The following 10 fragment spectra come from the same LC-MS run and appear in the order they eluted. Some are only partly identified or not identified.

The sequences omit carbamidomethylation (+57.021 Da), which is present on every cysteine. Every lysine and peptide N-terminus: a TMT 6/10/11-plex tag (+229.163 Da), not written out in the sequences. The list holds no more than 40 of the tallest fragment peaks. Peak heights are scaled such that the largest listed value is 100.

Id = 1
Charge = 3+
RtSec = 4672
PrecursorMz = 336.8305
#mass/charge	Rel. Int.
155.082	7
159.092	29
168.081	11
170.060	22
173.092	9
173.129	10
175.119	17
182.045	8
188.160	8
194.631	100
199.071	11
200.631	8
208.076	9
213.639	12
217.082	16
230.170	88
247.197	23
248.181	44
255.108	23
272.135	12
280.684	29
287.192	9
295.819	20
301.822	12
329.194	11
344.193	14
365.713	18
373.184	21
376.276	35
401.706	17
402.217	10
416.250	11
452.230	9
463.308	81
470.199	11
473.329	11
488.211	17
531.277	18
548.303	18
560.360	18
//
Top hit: unidentified

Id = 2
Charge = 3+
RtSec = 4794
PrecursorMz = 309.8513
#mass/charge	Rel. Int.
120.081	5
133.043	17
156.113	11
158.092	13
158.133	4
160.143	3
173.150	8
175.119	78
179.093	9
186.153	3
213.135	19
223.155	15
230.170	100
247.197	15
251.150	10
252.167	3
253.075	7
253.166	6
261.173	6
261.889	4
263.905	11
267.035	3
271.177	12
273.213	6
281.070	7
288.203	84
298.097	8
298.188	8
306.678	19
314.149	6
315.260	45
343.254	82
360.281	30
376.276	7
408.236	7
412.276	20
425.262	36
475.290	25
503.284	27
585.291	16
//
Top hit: unidentified

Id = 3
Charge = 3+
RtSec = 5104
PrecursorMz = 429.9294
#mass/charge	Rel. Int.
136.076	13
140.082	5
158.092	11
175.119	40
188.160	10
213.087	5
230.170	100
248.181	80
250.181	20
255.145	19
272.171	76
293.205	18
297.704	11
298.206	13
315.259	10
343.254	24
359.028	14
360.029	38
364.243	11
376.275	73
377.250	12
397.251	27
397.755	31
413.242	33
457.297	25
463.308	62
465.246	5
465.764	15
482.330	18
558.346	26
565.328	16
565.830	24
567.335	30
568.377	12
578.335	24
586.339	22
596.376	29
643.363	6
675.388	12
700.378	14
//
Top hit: LRNPDSK (95%)
Mods: only the fixed ones | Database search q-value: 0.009 | From protein: Nucleosome-remodeling factor subunit BPTF (BPTF, Q12830) | Location: 780-786 | Order taken from the database: none
Fragment ions: 230.170 [intact tag]; 250.181 [b2^2]; 315.259 [a1]; 343.254 [b1]; 376.275 [y1]; 413.242 [b5^2]; 463.308 [y2]; 482.330 [b2-17]; 578.335 [y3]; 596.376 [b3-17]; 675.388 [y4]

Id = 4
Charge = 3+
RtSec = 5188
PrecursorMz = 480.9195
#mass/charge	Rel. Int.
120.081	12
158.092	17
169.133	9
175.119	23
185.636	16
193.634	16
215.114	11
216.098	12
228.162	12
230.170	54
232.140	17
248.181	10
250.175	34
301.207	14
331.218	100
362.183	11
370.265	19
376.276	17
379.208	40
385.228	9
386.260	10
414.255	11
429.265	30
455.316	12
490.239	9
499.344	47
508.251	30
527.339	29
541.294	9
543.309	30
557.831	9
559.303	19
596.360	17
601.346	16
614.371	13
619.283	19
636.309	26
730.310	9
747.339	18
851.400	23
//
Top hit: not identified

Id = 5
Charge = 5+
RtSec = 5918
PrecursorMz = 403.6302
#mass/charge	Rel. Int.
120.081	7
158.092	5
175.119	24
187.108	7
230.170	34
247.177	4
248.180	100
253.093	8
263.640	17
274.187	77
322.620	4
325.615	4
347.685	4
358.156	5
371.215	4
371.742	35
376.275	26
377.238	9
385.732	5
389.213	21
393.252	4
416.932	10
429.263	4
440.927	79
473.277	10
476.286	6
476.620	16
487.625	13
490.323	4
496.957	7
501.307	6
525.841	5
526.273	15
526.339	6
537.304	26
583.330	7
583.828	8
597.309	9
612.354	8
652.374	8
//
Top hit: unassigned

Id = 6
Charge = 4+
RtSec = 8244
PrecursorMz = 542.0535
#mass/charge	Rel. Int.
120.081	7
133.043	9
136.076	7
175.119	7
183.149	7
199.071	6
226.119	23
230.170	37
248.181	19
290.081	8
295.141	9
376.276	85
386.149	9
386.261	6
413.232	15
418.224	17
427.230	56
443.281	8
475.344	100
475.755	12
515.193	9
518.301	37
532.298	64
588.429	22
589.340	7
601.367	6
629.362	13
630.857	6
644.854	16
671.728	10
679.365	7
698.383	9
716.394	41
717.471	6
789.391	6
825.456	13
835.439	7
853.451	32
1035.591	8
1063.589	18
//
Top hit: GVGWSHPLPQCEIVK (99%)
Mods: only the fixed ones | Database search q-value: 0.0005 | From protein: C4b-binding protein alpha chain (C4BPA, P04003) | Location: 160-174 | Order taken from the database: G1-V2, P9-Q10
Fragment ions: 133.043 [imm. C(cam)]; 226.119 [internal-PQ]; 230.170 [intact tag]; 290.081 [internal-CE]; 376.276 [y1]; 386.149 [internal-PQC]; 386.261 [b2]; 418.224 [b6-18^2]; 427.230 [b6^2]; 443.281 [b3]; 475.344 [y2]; 475.755 [b7^2]; 515.193 [internal-PQCE]; 532.298 [b8^2]; 588.429 [y3]; 601.367 [a4]; 629.362 [b4]; 644.854 [b10^2]; 698.383 [b5-18]; 716.394 [b5]; 717.471 [y4]; 789.391 [b12^2]; 825.456 [a6]; 835.439 [b6-18]; 853.451 [b6]; 1035.591 [a8]; 1063.589 [b8]

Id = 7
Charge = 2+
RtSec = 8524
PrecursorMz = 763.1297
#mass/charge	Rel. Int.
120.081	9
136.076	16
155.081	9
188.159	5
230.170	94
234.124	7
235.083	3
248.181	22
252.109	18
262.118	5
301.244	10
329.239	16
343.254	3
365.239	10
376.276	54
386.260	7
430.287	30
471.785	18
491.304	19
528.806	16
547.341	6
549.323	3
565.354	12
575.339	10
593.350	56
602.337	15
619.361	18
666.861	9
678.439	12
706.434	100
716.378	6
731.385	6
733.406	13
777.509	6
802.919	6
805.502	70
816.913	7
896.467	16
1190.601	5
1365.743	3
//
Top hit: no reliable match

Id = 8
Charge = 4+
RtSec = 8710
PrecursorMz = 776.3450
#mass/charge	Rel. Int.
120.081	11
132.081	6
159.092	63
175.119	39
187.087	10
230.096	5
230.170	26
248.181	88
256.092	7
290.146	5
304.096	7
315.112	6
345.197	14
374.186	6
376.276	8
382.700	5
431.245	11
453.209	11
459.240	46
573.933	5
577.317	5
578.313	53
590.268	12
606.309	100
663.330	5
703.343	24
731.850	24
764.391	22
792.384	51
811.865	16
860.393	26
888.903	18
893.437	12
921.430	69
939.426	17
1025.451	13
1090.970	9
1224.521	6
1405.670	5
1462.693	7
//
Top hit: none found

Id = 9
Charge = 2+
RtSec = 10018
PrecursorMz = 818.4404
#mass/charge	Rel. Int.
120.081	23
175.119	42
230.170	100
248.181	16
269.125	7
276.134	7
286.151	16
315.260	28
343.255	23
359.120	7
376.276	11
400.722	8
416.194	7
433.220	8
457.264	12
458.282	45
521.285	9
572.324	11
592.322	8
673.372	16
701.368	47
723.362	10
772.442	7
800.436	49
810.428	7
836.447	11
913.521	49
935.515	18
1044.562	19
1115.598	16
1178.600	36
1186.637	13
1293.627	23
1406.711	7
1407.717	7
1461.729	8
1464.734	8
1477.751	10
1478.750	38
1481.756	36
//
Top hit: IDNEVLMAAFQR (99%)
Mods: only the fixed ones | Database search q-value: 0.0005 | From protein: Protein mono-ADP-ribosyltransferase PARP9 (PARP9, Q8IXQ6) | Location: 674-685 | Order taken from the database: F10-Q11
Fragment ions: 120.081 [imm. F]; 175.119 [y1]; 230.170 [intact tag]; 276.134 [internal-FQ]; 286.151 [y2-17]; 315.260 [a1]; 343.255 [b1]; 359.120 [internal-DNE]; 433.220 [y3-17]; 458.282 [b2]; 521.285 [y4]; 572.324 [b3]; 592.322 [y5]; 673.372 [a4]; 701.368 [b4]; 723.362 [y6]; 772.442 [a5]; 800.436 [b5]; 836.447 [y7]; 913.521 [b6]; 935.515 [y8]; 1044.562 [b7]; 1115.598 [b8]; 1178.600 [y10]; 1186.637 [b9]; 1293.627 [y11]

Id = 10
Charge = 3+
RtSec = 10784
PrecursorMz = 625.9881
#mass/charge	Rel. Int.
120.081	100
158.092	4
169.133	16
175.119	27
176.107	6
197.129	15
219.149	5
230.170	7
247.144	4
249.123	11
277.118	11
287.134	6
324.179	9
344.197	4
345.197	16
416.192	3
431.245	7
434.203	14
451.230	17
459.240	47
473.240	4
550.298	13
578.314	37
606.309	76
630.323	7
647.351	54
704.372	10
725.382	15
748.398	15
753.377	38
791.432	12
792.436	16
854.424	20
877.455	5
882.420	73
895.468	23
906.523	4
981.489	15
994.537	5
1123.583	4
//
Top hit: DNFFEVFTPVFER (99%)
Mods: only the fixed ones | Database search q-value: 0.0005 | From protein: DnaJ homolog subfamily C member 2 (DNAJC2, Q99543) | Location: 176-188 | Order taken from the database: F11-E12
Fragment ions: 120.081 [imm. F]; 158.092 [y1-17]; 169.133 [internal-PV-28]; 175.119 [y1]; 197.129 [internal-PV]; 219.149 [internal-VF-28]; 230.170 [intact tag]; 247.144 [internal-VF]; 249.123 [internal-FT]; 277.118 [internal-FE]; 287.134 [y2-17]; 324.179 [y5^2]; 344.197 [internal-PVF]; 345.197 [b1]; 431.245 [a2]; 434.203 [y3-17]; 451.230 [y3]; 459.240 [b2]; 473.240 [y11^3]; 550.298 [y4]; 578.314 [a3]; 606.309 [b3]; 630.323 [y5-17]; 647.351 [y5]; 725.382 [a4]; 748.398 [y6]; 753.377 [b4]; 854.424 [a5]; 877.455 [y7-18]; 882.420 [b5]; 895.468 [y7]; 981.489 [b6]; 994.537 [y8]; 1123.583 [y9]

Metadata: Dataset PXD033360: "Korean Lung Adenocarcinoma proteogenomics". The sample was taken from Homo sapiens. Sample details: material: lung tissue; clinical group: never-smoker lung adenocarcinoma without EGFR or ALK alteration; extract: tryptic peptides, high-pH reversed-phase fraction, global proteome; fraction: 7. Digestion: trypsin. Fragmentation: HCD; instrument: Q Exactive.